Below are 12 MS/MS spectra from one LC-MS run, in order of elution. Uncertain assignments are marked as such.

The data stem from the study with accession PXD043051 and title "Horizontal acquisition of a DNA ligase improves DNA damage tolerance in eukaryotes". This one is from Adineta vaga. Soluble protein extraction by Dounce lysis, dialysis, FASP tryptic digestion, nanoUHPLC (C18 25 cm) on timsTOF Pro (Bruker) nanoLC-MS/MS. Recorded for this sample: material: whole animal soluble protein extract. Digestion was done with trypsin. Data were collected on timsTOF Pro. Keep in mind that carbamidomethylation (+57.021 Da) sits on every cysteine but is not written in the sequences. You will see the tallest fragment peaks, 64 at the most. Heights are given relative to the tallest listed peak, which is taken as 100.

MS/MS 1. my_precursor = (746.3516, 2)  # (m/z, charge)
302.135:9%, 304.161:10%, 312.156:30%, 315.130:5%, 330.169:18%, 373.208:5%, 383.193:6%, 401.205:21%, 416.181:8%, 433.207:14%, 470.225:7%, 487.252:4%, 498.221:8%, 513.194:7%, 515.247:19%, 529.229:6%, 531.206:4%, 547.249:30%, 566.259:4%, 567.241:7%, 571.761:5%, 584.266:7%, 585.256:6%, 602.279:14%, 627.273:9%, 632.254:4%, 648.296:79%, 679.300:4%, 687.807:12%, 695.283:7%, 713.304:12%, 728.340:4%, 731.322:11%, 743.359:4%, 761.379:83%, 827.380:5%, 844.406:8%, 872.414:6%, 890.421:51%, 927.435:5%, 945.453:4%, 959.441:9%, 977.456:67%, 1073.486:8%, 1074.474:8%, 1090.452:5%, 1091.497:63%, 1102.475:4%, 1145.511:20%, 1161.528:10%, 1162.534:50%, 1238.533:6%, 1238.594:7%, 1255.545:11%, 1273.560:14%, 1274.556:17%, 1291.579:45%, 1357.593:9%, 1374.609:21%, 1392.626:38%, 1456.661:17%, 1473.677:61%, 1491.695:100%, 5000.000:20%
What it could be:
1) VTEANSELTNEER, probability 0.99
Formula: C59H98N18O27
Backbone bonds with an ion: 11 of 12
Residues the ladder does not order: E12-R13
Marked peaks: int(TEA) 302.135 | y2 304.161 | b3-H2O 312.156 | int(EAN) 315.130 | b3 330.169 | a4 373.208 | b4-H2O 383.193 | b4 401.205 | y3-NH3 416.181 | y3 433.207 | a5 487.252 | b5-NH3 498.221 | b5 515.247 | y4 547.249 | b6-H2O 584.266 | b6-NH3 585.256 | b6 602.279 | y5 648.296 | y12-H2O²⁺ 687.807 | b7 731.322 | y6 761.379 | b8-NH3 827.380 | b8 844.406 | y7-H2O 872.414 | y7 890.421 | b9-H2O 927.435 | b9 945.453 | y8-H2O 959.441 | y8 977.456 | y9-H2O 1073.486 | y9-NH3 1074.474 | y9 1091.497 | y10-NH3 1145.511 | y10 1162.534 | y11-H2O 1273.560 | y11-NH3 1274.556 | y11 1291.579 | y12-H2O 1374.609 | y12 1392.626 | precursor 1491.695

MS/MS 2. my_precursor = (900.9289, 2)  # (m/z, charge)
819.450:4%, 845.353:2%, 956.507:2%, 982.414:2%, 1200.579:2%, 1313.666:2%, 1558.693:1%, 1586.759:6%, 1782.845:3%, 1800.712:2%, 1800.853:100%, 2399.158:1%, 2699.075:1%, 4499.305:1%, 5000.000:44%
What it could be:
1) VDTGDIEDHPGHGNLPK, probability 0.90
Formula: C76H117N23O28
Backbone bonds with an ion: 5 of 16
Residues the ladder does not order: V1-D2, T3-D5, E7-D8, P10-K17
Marked peaks: y8 819.450 | b8 845.353 | y9 956.507 | b9 982.414 | y11 1200.579 | y12 1313.666 | y15 1586.759 | precursor 1800.853

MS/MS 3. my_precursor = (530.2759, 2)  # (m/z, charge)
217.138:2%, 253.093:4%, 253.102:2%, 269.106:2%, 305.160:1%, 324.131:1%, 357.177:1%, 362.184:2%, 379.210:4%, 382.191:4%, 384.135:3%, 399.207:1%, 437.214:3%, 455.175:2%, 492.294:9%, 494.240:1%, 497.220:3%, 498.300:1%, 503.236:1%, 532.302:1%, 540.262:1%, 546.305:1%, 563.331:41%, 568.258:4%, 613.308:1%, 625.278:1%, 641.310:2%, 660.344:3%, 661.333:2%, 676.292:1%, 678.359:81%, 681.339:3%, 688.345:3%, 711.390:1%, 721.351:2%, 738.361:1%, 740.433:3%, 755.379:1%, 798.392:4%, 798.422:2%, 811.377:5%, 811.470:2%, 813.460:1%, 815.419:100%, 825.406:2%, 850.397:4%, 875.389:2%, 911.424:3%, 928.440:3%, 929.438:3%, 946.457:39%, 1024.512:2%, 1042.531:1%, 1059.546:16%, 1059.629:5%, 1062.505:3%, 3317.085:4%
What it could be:
1) IMHDALGFR, probability 0.99
Formula: C47H74N14O12S
Backbone bonds with an ion: 7 of 8
Residues the ladder does not order: F8-R9
Marked peaks: a2 217.138 | int(HD) 253.093 | int(MH) 269.106 | y2-NH3 305.160 | int(HDA) 324.131 | int(DALG) 357.177 | y3-NH3 362.184 | y3 379.210 | b3 382.191 | int(MHD) 384.135 | y7-H2O²⁺ 399.207 | int(HDAL) 437.214 | int(MHDA) 455.175 | y4 492.294 | b4 497.220 | a5 540.262 | y5-NH3 546.305 | y5 563.331 | b5 568.258 | y6-H2O 660.344 | y6-NH3 661.333 | y6 678.359 | b6 681.339 | b7 738.361 | y7-NH3 798.392 | y7 815.419 | y8-H2O 928.440 | y8-NH3 929.438 | y8 946.457 | precursor 1059.546

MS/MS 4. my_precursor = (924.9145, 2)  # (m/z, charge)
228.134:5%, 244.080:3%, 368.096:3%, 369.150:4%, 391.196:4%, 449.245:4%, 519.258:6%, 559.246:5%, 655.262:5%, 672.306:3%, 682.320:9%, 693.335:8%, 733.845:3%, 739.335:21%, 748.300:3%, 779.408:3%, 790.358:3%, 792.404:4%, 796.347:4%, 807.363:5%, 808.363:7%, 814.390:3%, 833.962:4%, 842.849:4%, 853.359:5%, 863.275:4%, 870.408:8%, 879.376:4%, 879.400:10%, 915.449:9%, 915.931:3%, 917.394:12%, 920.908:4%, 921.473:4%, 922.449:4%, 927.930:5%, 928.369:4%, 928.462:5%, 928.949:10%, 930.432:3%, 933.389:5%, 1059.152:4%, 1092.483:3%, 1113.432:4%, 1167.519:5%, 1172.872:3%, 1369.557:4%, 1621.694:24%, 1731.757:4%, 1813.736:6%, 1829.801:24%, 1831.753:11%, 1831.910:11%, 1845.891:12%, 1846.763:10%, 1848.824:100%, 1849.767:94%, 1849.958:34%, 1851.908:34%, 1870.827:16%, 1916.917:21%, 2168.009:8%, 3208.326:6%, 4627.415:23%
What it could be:
1) VQYGTGCSASVGYGTGER, probability 0.90
Formula: C76H117N23O29S
Backbone bonds with an ion: 6 of 17
Residues the ladder does not order: V1-Q2, G4-S8, A9-V11, G14-R18
Marked peaks: b2 228.134 | b3 391.196 | y5 519.258 | y6 682.320 | y7 739.335 | b7-H2O 748.300 | b8 853.359 | b11-H2O 1092.483 | b12 1167.519 | b14-H2O 1369.557 | y16 1621.694 | y17-H2O 1731.757 | precursor 1848.824

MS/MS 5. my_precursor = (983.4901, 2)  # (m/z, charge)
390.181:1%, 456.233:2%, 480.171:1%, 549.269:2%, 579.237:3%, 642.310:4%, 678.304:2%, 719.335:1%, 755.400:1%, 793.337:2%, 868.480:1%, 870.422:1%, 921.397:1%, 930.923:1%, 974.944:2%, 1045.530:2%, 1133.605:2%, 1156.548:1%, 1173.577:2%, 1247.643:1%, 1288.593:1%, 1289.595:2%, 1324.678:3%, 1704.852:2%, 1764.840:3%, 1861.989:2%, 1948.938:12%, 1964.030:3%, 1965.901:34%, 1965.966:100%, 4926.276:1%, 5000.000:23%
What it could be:
1) NFQTLDNHQLLWHGSR, probability 0.90
Formula: C87H128N28O25
Backbone bonds with an ion: 8 of 15
Residues the ladder does not order: N1-Q3, T4-D6, H8-Q9, H13-G14, S15-R16
Marked peaks: b3 390.181 | y4 456.233 | y5 642.310 | b6 719.335 | y6 755.400 | y7 868.480 | y9 1133.605 | y10 1247.643 | b11 1324.678 | b14 1704.852 | precursor 1965.966

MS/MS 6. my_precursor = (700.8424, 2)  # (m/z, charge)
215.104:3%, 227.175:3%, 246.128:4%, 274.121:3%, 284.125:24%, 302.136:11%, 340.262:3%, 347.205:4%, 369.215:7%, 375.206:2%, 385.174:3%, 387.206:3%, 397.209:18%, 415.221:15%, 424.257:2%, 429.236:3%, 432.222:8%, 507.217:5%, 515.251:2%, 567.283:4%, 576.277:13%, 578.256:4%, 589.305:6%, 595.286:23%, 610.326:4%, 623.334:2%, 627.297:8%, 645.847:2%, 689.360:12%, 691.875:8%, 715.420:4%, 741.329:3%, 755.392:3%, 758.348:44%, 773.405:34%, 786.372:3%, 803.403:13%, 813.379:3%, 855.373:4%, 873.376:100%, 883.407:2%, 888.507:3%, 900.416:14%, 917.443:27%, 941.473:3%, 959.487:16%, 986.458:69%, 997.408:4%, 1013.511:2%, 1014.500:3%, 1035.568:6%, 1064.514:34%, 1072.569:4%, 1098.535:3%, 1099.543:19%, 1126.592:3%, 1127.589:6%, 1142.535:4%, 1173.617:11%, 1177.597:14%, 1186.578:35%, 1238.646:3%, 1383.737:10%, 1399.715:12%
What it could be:
1) DVSLIDYYQER, probability 0.99
Formula: C62H93N15O22
Backbone bonds with an ion: 7 of 10
Residues the ladder does not order: D1-V2, Q9-R11
Marked peaks: b2 215.104 | int(LI) 227.175 | b3-H2O 284.125 | b3 302.136 | b4-H2O 397.209 | b4 415.221 | int(SLID) 429.236 | y3 432.222 | y4-NH3 578.256 | y4 595.286 | y5-NH3 741.329 | y5 758.348 | y6-H2O 855.373 | y6 873.376 | y7 986.458 | y8 1099.543 | y9 1186.578

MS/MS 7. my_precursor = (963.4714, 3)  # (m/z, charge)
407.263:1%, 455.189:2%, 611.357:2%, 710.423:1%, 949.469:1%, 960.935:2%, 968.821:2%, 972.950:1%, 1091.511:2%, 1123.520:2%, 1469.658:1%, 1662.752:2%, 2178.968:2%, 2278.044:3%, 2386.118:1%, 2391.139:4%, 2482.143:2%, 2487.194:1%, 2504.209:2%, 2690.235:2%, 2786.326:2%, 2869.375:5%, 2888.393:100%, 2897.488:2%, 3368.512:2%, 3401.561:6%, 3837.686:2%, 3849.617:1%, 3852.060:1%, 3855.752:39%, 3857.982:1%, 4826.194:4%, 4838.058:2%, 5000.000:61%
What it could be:
1) TPWIIVGAHRPMYASETDEPDDFIK, probability 0.60
Marked peaks: y3 407.263 | b5 611.357 | b6 710.423 | y19 2178.968 | y20 2278.044 | y21 2391.139 | b22 2482.143 | y22-NH3 2487.194 | y22 2504.209 | precursor 2888.393

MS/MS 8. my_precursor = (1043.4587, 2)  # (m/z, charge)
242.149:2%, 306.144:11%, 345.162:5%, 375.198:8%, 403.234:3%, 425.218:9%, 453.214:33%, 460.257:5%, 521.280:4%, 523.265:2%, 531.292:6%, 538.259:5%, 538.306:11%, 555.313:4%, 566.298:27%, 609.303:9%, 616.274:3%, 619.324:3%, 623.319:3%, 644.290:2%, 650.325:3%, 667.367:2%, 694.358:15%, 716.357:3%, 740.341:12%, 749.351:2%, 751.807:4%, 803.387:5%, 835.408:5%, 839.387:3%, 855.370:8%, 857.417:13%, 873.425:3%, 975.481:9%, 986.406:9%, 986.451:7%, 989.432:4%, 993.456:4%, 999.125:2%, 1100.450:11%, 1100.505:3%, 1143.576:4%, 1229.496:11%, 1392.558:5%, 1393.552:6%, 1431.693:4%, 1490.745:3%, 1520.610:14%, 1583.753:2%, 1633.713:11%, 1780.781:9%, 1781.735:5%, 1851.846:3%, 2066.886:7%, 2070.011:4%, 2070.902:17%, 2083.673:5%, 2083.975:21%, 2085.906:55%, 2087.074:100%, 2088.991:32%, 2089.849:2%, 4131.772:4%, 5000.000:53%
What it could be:
1) AYAFIQYENMDMAYEAR, probability 0.99
Formula: C93H132N22O29S2
Backbone bonds with an ion: 12 of 16
Residues the ladder does not order: A1-A3, E15-R17
Marked peaks: b3 306.144 | y3 375.198 | a4 425.218 | b4 453.214 | int(AFIQ) 460.257 | y4 538.259 | a5 538.306 | b5 566.298 | y5 609.303 | b6 694.358 | y6 740.341 | y12-H2O²⁺ 751.807 | y7 855.370 | b7 857.417 | y8 986.406 | b8 986.451 | y9 1100.450 | b9 1100.505 | y10 1229.496 | y11 1392.558 | y11 13C 1393.552 | y12 1520.610 | y13 1633.713 | y14 1780.781 | precursor 2085.906

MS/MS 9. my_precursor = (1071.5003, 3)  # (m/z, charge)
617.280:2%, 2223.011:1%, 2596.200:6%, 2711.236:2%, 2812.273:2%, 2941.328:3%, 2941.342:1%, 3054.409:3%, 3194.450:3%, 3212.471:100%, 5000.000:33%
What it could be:
1) ASIESEPYIFHCLIDHDVCYITLCEK, probability 0.45
2) ASIETDPYIFHCLIDHDVCYITLCEK, probability 0.15
More than one peptide fits the precursor and some of the fragments.
Marked peaks (top candidate): b6 617.280 | y17 2223.011 | y20 2596.200 | y22 2812.273 | y23 2941.328 | y24 3054.409 | precursor 3212.471

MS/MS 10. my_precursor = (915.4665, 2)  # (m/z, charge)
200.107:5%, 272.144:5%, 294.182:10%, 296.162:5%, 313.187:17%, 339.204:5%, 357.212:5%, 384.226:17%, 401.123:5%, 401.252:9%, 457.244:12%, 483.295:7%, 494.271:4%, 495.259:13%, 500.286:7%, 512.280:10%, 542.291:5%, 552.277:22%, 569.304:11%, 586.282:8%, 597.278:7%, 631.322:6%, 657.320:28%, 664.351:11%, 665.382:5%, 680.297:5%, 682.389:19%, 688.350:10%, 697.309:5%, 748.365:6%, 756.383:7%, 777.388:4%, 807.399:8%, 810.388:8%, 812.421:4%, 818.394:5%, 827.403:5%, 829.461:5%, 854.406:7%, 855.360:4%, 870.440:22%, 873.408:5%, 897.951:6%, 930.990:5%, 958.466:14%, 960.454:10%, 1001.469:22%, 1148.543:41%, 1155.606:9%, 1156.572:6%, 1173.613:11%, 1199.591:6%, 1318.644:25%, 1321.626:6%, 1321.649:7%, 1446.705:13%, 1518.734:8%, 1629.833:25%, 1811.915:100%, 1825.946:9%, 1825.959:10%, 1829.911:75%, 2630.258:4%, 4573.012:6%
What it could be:
1) QALAQGLFMNVAEYFK, probability 0.99
Formula: C85H128N20O23S
Backbone bonds with an ion: 12 of 15
Residues the ladder does not order: Q1-L3, F15-K16
Marked peaks: y2 294.182 | b3-NH3 296.162 | b3 313.187 | b4 384.226 | y3 457.244 | b5-H2O 494.271 | b5-NH3 495.259 | b5 512.280 | b6-NH3 552.277 | b6 569.304 | y4 586.282 | y10²⁺ 631.322 | y5 657.320 | b7 682.389 | y6 756.383 | y14-NH3²⁺ 807.399 | b8-NH3 812.421 | b8 829.461 | y7 870.440 | y8 1001.469 | y9 1148.543 | b11-H2O 1155.606 | b11-NH3 1156.572 | b11 1173.613 | y11 1318.644 | y12 1446.705 | b14-H2O 1518.734

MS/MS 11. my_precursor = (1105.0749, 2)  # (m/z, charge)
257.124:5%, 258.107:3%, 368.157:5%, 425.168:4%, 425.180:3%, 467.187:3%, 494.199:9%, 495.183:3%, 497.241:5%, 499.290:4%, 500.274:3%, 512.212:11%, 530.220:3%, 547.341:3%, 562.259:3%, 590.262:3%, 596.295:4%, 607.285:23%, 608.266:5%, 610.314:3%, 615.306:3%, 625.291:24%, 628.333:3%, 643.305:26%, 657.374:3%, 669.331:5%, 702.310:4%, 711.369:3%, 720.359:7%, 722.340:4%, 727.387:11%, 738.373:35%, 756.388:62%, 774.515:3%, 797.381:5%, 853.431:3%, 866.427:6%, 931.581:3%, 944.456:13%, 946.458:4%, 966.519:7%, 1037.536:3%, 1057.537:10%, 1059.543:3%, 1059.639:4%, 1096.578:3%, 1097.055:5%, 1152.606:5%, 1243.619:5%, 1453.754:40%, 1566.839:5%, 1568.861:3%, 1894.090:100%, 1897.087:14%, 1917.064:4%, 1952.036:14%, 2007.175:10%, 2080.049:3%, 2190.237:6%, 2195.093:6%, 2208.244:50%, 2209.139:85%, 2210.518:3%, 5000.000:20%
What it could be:
1) EQQGSLLPLWLFQYEMVK, probability 0.99
Formula: C104H157N23O28S
Backbone bonds with an ion: 9 of 17
Residues the ladder does not order: E1-Q2, Q3-S5, P8-L9, Y14-K18
Marked peaks: int(QQ) 257.124 | b2 258.107 | b3-H2O 368.157 | b4-H2O 425.180 | b5-H2O 512.212 | b5 530.220 | a6 615.306 | b6-H2O 625.291 | b6 643.305 | int(PLWLF) 657.374 | y5 669.331 | y11²⁺ 727.387 | b7-H2O 738.373 | b7 756.388 | y6 797.381 | y7 944.456 | b9 966.519 | y8 1057.537 | b10 1152.606 | y9 1243.619 | y11 1453.754 | y12 1566.839 | y16 1952.036 | precursor 2209.139

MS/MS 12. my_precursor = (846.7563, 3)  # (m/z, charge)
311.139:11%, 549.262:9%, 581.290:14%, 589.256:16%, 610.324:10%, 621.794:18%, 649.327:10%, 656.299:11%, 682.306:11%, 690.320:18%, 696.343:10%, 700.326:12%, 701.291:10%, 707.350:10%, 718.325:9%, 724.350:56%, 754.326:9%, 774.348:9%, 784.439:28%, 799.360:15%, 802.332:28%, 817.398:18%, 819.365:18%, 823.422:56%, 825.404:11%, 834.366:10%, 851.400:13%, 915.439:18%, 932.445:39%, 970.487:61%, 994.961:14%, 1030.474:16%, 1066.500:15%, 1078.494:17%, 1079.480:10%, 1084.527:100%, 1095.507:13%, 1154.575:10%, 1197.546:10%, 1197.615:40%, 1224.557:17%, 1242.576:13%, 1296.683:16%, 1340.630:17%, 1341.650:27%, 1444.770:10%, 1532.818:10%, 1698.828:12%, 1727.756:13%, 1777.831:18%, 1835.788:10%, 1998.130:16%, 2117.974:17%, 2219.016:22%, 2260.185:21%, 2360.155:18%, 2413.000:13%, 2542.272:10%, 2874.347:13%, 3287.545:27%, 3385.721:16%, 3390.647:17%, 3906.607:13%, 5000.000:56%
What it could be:
1) NVNDFQTLYFVLNFVDFDLSK, probability 0.99
Formula: C120H172N26O35
Backbone bonds with an ion: 9 of 20
Residues the ladder does not order: N1-T7, D16-K21
Marked peaks: b3-NH3 311.139 | b6-NH3 701.291 | y6 724.350 | b7-NH3 802.332 | b7 819.365 | y7 823.422 | b8 932.445 | y8 970.487 | b9-NH3 1078.494 | y9 1084.527 | b9 1095.507 | y19-NH3²⁺ 1154.575 | y10 1197.615 | b10-H2O 1224.557 | b10 1242.576 | y11 1296.683 | b11 1341.650 | b14-NH3 1698.828